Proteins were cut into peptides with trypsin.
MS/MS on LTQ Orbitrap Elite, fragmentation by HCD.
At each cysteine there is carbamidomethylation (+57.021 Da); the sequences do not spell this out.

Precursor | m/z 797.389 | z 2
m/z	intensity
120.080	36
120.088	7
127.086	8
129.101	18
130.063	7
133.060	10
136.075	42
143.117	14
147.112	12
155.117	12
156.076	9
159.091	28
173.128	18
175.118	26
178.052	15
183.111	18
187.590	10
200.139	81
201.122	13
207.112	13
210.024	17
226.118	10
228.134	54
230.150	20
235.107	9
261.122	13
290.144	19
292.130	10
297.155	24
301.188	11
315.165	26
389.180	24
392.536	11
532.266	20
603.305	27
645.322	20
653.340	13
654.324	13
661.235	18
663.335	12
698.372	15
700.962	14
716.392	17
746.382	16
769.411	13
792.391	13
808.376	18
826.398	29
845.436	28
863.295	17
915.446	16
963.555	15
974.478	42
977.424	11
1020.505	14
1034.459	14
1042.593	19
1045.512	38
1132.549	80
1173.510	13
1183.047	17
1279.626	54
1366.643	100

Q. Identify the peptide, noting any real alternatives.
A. NLSFSAEELAEIDR
Posterior probability: 99%

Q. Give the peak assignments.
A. 120.080 is immonium F | 173.128 is internal-LS-CO | 175.118 is y1 | 183.111 is internal-LS-H2O | 200.139 is a2 | 201.122 is internal-LS | 207.112 is internal-SF-CO | 228.134 is b2 | 235.107 is internal-SF | 290.144 is y2 | 297.155 is b3-H2O | 315.165 is b3 | 532.266 is y4 | 603.305 is y5 | 698.372 is y6-H2O | 716.392 is y6 | 845.436 is y7 | 974.478 is y8 | 1045.512 is y9 | 1132.549 is y10 | 1279.626 is y11 | 1366.643 is y12

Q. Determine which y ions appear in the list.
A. y1, y2, y4, y5, y6, y7, y8, y9, y10, y11 and y12.